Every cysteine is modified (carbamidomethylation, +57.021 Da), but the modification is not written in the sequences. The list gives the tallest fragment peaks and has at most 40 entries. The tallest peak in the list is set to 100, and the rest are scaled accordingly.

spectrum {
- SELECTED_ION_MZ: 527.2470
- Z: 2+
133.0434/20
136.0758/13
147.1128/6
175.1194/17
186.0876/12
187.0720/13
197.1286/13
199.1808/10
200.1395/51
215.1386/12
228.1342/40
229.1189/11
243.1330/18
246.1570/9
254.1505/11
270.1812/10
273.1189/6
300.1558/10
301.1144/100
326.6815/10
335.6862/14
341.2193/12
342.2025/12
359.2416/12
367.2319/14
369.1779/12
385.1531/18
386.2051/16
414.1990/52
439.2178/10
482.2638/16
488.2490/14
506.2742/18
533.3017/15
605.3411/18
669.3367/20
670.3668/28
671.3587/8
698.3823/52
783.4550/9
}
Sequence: [Gln->pyro-Glu]-QLCYM[Oxidation]LAR
Confidence: 99%
Mods: cyclisation to pyroglutamate on the N-terminus and oxidation on M5 | Chemical formula: C45H72N12O13S2 | Precursor mass error: +1.1 ppm | Matched intensity: 21%
Ions assigned: 133.0434 -> immonium C(cam), 669.3367 -> y5, 605.3411 -> y5-CH4SO, 385.1531 -> b3, 506.2742 -> y4, 175.1194 -> y1, 136.0758 -> immonium Y, 197.1286 -> a2, 359.2416 -> y3, 246.1570 -> y2

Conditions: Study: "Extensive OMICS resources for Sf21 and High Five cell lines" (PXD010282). The study's record names Spodoptera frugiperda and Trichoplusia ni. The sample: strain: High Five; material: cells; extract: tryptic peptides, high pH reversed-phase prefractionated; method: MaxQuant Andromeda peak list, HCD FTMS. Enzymatic digestion was performed using trypsin. The software merged each recognised isotope cluster into one peak at charge 1.